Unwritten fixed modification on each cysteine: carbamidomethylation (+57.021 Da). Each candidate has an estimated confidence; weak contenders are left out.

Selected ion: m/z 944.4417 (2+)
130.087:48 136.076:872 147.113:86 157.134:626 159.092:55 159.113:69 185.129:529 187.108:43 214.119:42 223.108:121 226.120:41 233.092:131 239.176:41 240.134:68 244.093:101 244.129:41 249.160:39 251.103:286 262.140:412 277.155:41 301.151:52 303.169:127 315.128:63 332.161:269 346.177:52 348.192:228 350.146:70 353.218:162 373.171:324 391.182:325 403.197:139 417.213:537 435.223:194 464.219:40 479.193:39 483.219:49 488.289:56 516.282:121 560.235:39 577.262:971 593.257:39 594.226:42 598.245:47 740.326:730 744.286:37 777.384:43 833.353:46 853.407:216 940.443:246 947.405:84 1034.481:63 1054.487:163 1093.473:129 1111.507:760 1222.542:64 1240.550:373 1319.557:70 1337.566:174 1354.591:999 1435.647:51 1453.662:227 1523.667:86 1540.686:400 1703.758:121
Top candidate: AIYSVNEGNSLYWEDK [firm]
PTMs: none
Chemical formula: C85H122N20O29
Monoisotopic mass: 1886.8687 Da
Precursor error: +0.1 ppm
Cleavages seen: 14 of 15
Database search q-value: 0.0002
Measured neutral mass: 1886.869 Da
Peak assignments: 1354.59 (y11); 577.26 (y4); 136.08 (imm Y); 1111.51 (y9); 740.33 (y5); 157.13 (a2); 417.21 (b4-H2O); 185.13 (b2); 262.14 (y2); 1540.69 (y13); 1240.55 (y10); 391.18 (y3); 373.17 (y3-H2O); 251.10 (int YS); 940.44 (y7); 348.19 (b3); 1453.66 (y12); 853.41 (y6); 435.22 (b4); 1337.57 (y11-NH3); 1054.49 (y8); 233.09 (int YS-H2O); 516.28 (b5-H2O); 1703.76 (y14); 223.11 (int YS-CO); 244.09 (int NE); 147.11 (y1); 1523.67 (y13-NH3); 159.11 (int SV-CO); 1222.54 (y10-H2O); 159.09 (imm W); 301.15 (int SVN); 1435.65 (y12-H2O); 130.09 (y1-NH3); 187.11 (int SV); 777.38 (b7); 214.12 (int VN); 277.16 (int IY); 244.13 (y2-H2O); 249.16 (int IY-CO); 560.24 (y4-NH3); 479.19 (int YWE)

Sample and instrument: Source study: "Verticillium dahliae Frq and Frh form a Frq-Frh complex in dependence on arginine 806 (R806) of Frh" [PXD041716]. The sample comes from Verticillium dahliae JR2. The sample: strain: JR2; material: mycelium; medium: simulated xylem medium; time: 2 days; extract: GFP pull-down eluate. The protein sample was treated with trypsin for digestion. Instrument: Q Exactive HF. Processing: isotope clusters collapsed and converted to charge 1; other peaks left as measured.